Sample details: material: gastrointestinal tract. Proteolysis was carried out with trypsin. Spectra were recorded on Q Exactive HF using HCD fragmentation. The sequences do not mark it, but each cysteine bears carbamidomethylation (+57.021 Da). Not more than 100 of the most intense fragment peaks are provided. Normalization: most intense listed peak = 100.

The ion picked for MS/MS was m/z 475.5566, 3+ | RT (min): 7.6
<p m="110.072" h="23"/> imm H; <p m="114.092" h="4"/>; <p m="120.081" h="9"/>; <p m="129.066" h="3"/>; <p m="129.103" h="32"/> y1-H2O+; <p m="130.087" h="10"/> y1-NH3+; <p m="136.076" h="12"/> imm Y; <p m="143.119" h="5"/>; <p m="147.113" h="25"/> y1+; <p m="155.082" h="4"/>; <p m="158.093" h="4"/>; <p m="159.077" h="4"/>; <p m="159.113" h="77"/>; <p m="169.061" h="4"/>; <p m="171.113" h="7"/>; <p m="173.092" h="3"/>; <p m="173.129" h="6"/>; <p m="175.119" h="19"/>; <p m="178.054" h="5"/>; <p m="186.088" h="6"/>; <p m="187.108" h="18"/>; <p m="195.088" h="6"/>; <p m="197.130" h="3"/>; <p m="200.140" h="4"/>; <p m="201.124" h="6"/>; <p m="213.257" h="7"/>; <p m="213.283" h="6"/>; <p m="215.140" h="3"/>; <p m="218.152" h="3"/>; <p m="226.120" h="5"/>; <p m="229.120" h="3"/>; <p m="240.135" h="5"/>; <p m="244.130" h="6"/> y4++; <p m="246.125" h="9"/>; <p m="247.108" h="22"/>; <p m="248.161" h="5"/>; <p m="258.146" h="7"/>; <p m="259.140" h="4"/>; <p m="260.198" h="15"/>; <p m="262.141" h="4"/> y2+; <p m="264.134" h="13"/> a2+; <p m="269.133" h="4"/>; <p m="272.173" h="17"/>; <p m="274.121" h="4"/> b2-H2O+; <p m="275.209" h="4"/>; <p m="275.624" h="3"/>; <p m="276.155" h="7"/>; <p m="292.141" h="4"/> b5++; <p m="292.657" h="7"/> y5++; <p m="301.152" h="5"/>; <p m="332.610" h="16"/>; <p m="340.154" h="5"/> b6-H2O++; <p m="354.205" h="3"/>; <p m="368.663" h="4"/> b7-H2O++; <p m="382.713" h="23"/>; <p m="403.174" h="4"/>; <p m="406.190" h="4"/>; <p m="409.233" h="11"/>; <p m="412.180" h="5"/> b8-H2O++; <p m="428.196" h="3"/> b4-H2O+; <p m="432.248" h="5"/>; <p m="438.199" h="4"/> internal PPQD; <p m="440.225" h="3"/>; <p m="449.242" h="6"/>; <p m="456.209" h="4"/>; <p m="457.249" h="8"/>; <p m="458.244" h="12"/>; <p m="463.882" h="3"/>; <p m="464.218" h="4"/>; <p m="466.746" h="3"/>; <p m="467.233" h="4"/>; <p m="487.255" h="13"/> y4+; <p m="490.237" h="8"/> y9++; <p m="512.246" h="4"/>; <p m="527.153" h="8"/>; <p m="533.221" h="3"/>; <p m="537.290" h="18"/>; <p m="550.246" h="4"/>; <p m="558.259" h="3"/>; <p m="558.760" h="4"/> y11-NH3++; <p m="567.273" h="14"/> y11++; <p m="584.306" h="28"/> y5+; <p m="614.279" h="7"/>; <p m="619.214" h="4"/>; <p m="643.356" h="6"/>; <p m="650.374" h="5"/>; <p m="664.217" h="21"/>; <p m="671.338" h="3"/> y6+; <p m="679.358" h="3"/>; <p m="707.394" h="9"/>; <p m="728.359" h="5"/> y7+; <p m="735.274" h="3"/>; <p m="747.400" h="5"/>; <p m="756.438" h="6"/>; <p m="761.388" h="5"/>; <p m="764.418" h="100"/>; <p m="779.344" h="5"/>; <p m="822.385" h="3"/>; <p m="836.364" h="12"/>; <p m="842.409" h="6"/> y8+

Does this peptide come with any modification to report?
No, there is none to report.

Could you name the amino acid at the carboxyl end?
K, that is, lysine.

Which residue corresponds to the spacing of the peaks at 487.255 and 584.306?
Subtraction gives 97.051, which matches the residue mass of proline (P) (97.053).

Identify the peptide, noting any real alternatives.
QYPGHNGSPPQDK 0.99

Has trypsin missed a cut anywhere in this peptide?
None were missed.

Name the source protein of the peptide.
chitinase (chia.1, Q7ZVF1), residues 141 to 153.